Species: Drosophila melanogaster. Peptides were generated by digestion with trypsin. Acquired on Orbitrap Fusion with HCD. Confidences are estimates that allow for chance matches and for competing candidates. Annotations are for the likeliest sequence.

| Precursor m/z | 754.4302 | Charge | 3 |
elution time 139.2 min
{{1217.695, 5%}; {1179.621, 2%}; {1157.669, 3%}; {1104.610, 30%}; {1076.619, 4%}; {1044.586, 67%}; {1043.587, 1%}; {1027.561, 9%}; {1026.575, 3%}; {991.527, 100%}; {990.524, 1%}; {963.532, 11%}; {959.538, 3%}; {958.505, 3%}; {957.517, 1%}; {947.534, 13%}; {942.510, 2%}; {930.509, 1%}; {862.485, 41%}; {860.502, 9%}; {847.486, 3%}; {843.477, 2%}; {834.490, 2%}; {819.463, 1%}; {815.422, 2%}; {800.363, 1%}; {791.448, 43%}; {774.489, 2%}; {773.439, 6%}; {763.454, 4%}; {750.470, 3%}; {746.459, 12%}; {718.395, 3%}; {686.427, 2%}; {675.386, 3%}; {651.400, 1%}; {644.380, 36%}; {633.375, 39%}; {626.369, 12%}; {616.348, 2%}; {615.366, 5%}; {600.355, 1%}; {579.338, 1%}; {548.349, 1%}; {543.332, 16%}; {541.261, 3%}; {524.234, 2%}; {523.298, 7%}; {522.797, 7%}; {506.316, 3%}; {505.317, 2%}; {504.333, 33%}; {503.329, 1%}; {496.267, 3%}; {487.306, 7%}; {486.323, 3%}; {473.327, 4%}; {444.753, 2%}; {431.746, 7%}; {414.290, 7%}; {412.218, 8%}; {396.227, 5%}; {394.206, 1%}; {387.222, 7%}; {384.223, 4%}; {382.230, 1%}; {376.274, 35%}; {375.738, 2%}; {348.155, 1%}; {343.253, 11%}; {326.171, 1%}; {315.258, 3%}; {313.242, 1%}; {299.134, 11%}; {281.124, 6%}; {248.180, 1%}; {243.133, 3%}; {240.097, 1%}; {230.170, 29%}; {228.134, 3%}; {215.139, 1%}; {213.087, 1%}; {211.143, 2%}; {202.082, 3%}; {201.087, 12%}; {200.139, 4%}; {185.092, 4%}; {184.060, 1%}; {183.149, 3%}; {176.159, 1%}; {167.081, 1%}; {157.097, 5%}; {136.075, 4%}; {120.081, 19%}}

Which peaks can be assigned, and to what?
[(376.274, "y1+ +K[+229.1629]"), (504.333, "y2+ +Q"), (633.375, "y3+ +E"), (746.459, "y4+ +L"), (860.502, "y5+ +N"), (947.534, "y6+ +S"), (1044.586, "y7+ +P"), (522.797, "y7++"), (1157.669, "y8+ +L"), (579.338, "y8++"), (343.253, "b1+ +[+229.1629]-L"), (414.290, "b2+ +A"), (543.332, "b3+ +E"), (644.380, "b4+ +T"), (791.448, "b5+ +F"), (862.485, "b6+ +A"), (991.527, "b7+ +E"), (1104.610, "b8+ +L"), (1217.695, "b9+ +L"), (486.323, "y2-H2O+"), (487.306, "y2-NH3+"), (615.366, "y3-H2O+"), (616.348, "y3-NH3+"), (843.477, "y5-NH3+"), (930.509, "y6-NH3+"), (1026.575, "y7-H2O+"), (1027.561, "y7-NH3+"), (626.369, "b4-H2O+"), (773.439, "b5-H2O+"), (315.258, "a1+"), (763.454, "a5+"), (834.490, "a6+"), (963.532, "a7+"), (1076.619, "a8+"), (157.097, "PS-CO internal"), (167.081, "PS-H2O internal"), (183.149, "LP-CO internal"), (185.092, "PS internal"), (200.139, "NL-CO internal"), (201.087, "AE internal"), (202.082, "SN internal"), (211.143, "LP internal"), (215.139, "EL-CO internal"), (228.134, "NL internal"), (243.133, "EL internal"), (281.124, "PSN-H2O internal"), (299.134, "PSN internal"), (348.155, "FAE internal"), (412.218, "LPSN internal"), (541.261, "PSNLE internal"), (120.081, "imm. F"), (230.170, "cleaved tag"), (523.298, "y7++ M+1")]

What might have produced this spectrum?
[+229.1629]-LAETFAELLPSNLEQK[+229.1629]
Confidence: 0.99

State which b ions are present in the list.
b1, b2, b3, b4, b5, b6, b7, b8 and b9.

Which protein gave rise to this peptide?
Nucleolar pre-ribosomal-associated protein 1 (Dmel\CG12499, Q9VD07), residues 1218 to 1233.